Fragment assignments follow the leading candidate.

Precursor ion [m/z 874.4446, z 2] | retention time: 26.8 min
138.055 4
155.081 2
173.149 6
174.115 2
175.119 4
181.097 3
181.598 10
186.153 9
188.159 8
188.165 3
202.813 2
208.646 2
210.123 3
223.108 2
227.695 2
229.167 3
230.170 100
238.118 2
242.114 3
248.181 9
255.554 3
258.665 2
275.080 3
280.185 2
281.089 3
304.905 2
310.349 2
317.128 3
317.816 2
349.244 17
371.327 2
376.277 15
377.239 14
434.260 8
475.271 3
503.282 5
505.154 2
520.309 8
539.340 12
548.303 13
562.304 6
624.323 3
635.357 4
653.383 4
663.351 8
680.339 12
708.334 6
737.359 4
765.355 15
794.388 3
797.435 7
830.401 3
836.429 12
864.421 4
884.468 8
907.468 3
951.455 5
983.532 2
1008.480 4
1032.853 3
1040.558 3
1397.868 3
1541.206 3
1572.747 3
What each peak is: 376.28 y1, 539.34 y2, 653.38 y3, 797.44 y5, 884.47 y6, 983.53 y7, 1040.56 y8, 377.24 b1, 434.26 b2, 548.30 b3, 708.33 b4, 765.36 b5, 864.42 b6, 951.46 b7, 1008.48 b8, 349.24 a1, 520.31 a3, 680.34 a4, 737.36 a5, 836.43 a6, 317.13 internal C[Carbamidomethyl]GV, 230.17 cleaved tag
Candidate: [TMT6plex]-FGNC[Carbamidomethyl]GVSGSNYK[TMT6plex] (prob. 0.99)
Formula: C70[13C]8H120N18[15N]2O23S
Intensity explained: 65%
Bonds covered: 11 of 11
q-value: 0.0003
Source protein: ADAM metallopeptidase domain 9 (Adam9, A0ABK0LPS1)
Location: 550-561

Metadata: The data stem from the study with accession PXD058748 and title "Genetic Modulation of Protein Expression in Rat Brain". The sample under study is from Rattus norvegicus. The sample: material: whole brain. The protease used was trypsin. The fragmentation method was HCD, and the measurements were made on Orbitrap Fusion.